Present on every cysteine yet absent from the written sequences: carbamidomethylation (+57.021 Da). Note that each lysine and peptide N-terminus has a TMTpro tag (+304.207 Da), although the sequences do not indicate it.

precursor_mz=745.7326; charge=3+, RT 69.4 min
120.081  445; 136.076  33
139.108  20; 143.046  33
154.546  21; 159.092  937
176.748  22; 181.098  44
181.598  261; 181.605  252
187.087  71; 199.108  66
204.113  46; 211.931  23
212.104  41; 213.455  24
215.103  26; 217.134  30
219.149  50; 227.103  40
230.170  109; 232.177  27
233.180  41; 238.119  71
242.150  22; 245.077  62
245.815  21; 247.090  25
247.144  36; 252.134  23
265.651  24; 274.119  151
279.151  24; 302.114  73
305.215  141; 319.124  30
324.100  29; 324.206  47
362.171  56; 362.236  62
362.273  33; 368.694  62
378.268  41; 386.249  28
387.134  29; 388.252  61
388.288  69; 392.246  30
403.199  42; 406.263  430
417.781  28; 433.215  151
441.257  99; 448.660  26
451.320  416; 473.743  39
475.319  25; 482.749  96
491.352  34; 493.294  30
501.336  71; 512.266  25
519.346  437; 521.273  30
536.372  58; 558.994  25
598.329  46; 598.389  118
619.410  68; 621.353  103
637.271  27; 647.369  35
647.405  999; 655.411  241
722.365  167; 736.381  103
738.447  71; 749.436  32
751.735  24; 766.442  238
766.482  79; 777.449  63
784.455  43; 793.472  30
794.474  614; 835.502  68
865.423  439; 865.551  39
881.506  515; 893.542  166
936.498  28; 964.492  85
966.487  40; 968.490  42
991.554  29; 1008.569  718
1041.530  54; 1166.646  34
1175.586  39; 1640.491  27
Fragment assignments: 451.320 is y1+, 598.389 is y2+, 655.411 is y3+, 784.455 is y4+, 881.506 is y5+, 441.257 is y5++, 1041.530 is y6+, 521.273 is y6++, 406.263 is b1+, 519.346 is b2+, 647.405 is b3+, 794.474 is b4+, 893.542 is b5+, 1008.569 is b6+, 766.442 is y4-H2O+, 512.266 is y6-H2O++, 501.336 is b2-H2O+, 777.449 is b4-NH3+, 378.268 is a1+, 491.352 is a2+, 619.410 is a3+, 766.482 is a4+, 865.551 is a5+, 199.108 is internal PT[Formyl]-CO, 215.103 is internal VD, 219.149 is internal FV-CO, 227.103 is internal PT[Formyl], 242.150 is internal IQ, 247.144 is internal FV, 274.119 is internal DW-CO, 302.114 is internal DW, 362.171 is internal FVD, 387.134 is internal CPT[Formyl], 120.081 is immonium F, 159.092 is immonium W, 305.215 is cleaved tag
Call: TIQFVDWCPT[Formyl]GFK, 90%
Modifications: formylation on T10 | Chemical formula: C92[13C]14H157N19[15N]4O27S | Calculated mass: 2234.1691 Da | Bond coverage: 12 of 12 | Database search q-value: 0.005 | Measured neutral mass: 2234.176 Da

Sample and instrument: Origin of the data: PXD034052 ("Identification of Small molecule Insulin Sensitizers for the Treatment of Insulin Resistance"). Source organism: Mus musculus. Protease used: trypsin. Mass spectrometer: Orbitrap Eclipse. Fragmentation method: HCD.